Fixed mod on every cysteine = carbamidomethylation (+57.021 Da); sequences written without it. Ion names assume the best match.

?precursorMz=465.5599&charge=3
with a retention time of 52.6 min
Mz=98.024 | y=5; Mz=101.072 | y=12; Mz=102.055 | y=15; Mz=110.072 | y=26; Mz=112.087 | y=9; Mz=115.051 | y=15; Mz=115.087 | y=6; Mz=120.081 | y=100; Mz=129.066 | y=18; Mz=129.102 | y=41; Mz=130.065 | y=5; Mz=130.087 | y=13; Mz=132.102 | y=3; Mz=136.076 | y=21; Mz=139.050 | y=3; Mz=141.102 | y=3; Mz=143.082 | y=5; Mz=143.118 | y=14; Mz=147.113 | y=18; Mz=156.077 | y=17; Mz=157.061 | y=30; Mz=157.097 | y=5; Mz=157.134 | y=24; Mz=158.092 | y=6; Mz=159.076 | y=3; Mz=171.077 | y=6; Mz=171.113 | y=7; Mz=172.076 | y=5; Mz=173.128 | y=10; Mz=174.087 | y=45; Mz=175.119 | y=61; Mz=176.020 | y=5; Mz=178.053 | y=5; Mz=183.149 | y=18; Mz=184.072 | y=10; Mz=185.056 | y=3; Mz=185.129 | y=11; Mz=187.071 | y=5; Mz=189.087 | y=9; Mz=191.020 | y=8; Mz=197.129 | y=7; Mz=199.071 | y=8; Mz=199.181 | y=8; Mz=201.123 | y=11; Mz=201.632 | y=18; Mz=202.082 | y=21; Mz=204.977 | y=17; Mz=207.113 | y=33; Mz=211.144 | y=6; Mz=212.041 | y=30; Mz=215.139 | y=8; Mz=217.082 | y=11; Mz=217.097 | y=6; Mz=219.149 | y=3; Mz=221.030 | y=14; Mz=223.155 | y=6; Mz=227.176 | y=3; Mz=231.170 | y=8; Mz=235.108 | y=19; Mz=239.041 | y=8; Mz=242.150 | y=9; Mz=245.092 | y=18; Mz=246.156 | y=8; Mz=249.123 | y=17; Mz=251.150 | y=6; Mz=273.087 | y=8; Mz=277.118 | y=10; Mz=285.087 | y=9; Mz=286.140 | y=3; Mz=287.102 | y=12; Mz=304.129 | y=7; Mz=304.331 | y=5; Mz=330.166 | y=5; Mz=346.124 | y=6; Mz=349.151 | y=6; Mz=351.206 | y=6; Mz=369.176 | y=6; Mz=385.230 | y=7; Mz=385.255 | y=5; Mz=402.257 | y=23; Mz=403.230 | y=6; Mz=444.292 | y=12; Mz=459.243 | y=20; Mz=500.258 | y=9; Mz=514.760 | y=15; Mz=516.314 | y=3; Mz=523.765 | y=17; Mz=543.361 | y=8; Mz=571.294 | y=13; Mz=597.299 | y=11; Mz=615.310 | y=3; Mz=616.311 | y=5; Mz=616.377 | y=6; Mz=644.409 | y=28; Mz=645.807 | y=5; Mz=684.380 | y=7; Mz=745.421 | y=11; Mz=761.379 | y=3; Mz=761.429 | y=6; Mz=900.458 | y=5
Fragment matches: y1+ +R at 175.119, y3+ +AR at 402.257, y3++ at 201.632, y6++ +LAD at 351.206, y8++ +SE at 459.243, y9++ +E at 523.765, y10++ +F at 597.299, b2+ +NS at 202.082, b3+ +F at 349.151, y1-NH3+ at 158.092, y3-NH3+ at 385.230, y4-NH3+ at 500.258, y5-NH3+ at 571.294, y6-NH3+ at 684.380, y8-NH3+ at 900.458, y9-H2O++ at 514.760, b2-H2O+ at 184.072, b2-NH3+ at 185.056, a2+ at 174.087, int. SEL at 330.166, int. ESE at 346.124, imm E at 102.055, imm R-NH3 at 112.087, imm F at 120.081
Assignment: NSFESELADARR, probability 99%
Molecular formula: C57H91N19O22
Theoretical neutral mass: 1393.6586 Da
Error: -0.5 ppm
Intensity explained: 35%
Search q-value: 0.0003

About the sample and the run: The sample was digested using trypsin. The experiment used Q Exactive as its mass spectrometer.